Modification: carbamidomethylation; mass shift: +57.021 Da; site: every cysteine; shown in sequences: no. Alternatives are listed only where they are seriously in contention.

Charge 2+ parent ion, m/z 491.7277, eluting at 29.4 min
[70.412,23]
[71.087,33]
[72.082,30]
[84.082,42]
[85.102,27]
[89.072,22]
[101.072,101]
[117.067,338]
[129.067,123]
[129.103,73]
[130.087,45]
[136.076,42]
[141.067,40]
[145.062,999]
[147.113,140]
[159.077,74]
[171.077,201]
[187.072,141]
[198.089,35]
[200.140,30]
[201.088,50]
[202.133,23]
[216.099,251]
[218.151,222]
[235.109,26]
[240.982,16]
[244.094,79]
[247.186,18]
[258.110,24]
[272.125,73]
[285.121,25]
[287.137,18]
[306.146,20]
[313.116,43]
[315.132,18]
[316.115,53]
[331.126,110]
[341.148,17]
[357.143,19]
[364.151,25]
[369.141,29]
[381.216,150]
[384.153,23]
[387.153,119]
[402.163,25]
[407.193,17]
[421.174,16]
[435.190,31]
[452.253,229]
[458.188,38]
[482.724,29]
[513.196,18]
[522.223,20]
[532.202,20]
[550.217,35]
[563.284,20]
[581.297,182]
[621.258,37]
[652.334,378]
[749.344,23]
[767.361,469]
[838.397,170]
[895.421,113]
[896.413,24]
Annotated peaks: 84.08 Imm-K-17, 101.07 int(GA-28), 117.07 a2, 129.07 int(GA), 129.10 y1-18, 130.09 y1-17, 136.08 Imm-Y, 145.06 b2, 147.11 y1, 159.08 int(AD-28), 187.07 int(AD), 198.09 b3-18, 200.14 y2-18, 201.09 int(AE), 216.10 b3, 218.15 y2, 235.11 int(AY), 244.09 int(GAD), 258.11 int(ADA), 272.13 int(AEA), 306.15 int(AYA), 313.12 b4-18, 315.13 int(GADA), 316.12 int(DAE), 331.13 b4, 364.15 int(EAY), 381.22 y3, 384.15 b5-18, 387.15 int(ADAE), 402.16 b5, 435.19 int(AEAY), 452.25 y4, 482.72 prec-18^2+, 513.20 b6-18, 563.28 y5-18, 581.30 y5, 652.33 y6, 749.34 y7-18, 767.36 y7, 838.40 y8, 895.42 y9
What it could be: {"SGADAEAYAK": "very high"}
Chemical formula: C41H63N11O17
Calculated mass: 981.4403 Da
Explained intensity: 87%
Residues the ladder does not order: none

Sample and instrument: Enzyme: trypsin. The measurements were made on Q Exactive.